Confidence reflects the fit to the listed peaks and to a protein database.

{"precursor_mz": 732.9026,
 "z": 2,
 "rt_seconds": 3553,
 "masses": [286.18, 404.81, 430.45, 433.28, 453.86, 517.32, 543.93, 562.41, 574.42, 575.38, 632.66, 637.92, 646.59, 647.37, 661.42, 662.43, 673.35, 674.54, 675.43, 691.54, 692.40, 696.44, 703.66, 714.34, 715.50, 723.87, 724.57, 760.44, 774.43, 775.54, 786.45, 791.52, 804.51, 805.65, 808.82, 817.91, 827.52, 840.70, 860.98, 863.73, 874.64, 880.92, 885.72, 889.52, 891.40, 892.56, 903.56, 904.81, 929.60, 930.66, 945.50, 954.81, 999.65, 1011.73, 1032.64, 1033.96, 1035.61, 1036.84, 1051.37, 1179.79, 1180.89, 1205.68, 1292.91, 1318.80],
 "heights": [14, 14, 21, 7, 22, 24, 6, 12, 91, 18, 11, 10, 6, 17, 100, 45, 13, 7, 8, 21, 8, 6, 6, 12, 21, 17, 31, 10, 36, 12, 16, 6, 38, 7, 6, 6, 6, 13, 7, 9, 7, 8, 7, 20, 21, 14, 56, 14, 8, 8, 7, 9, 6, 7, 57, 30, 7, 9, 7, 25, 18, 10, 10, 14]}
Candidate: TALFEEISGSGLLK
How sure: confident
Chemical formula: C66H109N15O22; Mass error: +2.4 ppm; Explained intensity: 66%; Bonds covered: 11 of 13; Species: Drosophila melanogaster
What each peak is: [(286.18, "b3"), (430.45, "y4"), (433.28, "b4"), (517.32, "y5"), (562.41, "b5"), (574.42, "y6"), (575.38, "y6+i"), (661.42, "y7"), (662.43, "y7+i"), (673.35, "b6-H2O"), (674.54, "b6-H2O+i"), (691.54, "b6"), (692.40, "b6+i"), (723.87, "precursor-H2O^2"), (774.43, "y8"), (775.54, "y8+i"), (786.45, "b7-H2O"), (804.51, "b7"), (805.65, "b7+i"), (885.72, "y9-H2O"), (891.40, "b8"), (892.56, "b8+i"), (903.56, "y9"), (1032.64, "y10"), (1035.61, "b10"), (1179.79, "y11"), (1180.89, "y11+i"), (1205.68, "b12"), (1292.91, "y12"), (1318.80, "b13")]

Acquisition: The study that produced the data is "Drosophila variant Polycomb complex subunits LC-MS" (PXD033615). The origin of the sample is Drosophila melanogaster. Conditions of this sample: material: embryo nuclear extract; time: 12 to 24 h embryos; treatment: bait Jarid2; genotype: BioTAP-tagged transgenic line; method: BioTAP-XL affinity purification. Enzyme: trypsin. Fragmentation technique: CID. Low-resolution MS/MS; allow 0.5 m/z on fragment masses.